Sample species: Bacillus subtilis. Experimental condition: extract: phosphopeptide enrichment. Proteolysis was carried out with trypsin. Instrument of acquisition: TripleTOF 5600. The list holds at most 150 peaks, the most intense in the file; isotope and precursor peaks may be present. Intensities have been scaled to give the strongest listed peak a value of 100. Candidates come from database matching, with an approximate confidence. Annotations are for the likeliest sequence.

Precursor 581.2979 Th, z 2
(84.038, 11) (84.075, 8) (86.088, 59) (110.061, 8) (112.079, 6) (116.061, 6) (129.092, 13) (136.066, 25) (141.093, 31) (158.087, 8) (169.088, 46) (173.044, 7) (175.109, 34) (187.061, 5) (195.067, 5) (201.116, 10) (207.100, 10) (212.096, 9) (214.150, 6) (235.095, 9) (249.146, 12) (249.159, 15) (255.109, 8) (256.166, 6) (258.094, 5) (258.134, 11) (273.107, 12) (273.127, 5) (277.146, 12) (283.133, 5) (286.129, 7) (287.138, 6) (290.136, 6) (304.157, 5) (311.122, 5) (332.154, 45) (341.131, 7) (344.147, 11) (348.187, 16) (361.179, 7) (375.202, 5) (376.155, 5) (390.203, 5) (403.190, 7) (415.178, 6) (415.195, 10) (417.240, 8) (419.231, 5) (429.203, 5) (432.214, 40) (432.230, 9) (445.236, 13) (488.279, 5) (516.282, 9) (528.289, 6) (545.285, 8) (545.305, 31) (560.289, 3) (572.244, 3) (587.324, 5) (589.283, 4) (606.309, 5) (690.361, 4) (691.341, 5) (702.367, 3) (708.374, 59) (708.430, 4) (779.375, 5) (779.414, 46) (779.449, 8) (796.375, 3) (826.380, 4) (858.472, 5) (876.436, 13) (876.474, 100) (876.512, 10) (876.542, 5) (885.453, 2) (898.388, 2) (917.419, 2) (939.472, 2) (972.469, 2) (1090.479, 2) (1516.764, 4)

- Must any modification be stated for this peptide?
  Negative.

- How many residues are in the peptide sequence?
  Number of residues: 11.

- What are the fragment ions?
  256.166 int(LAA), 361.179 y3, 390.203 y7++, 415.195 y4-NH3, 419.231 int(AYLA), 432.214 y4, 516.282 int(PAYLA), 545.305 y5, 690.361 y6-H2O, 691.341 y6-NH3, 708.374 y6, 779.414 y7, 876.474 y8

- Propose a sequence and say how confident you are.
  DGIPAYLAADR
Chance of being right: 0.99

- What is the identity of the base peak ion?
  m/z 876.474 is assigned as y8, that is, the last 8 residues (PAYLAADR), charge 1+.

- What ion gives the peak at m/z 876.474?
  The m/z 876.474 peak is y8, meaning the last 8 residues (PAYLAADR), charge 1+.

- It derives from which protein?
  Leucine dehydrogenase (yqiT, P54531), residues 327 to 337.

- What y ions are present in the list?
  y3, y4, y5, y6, y7 and y8.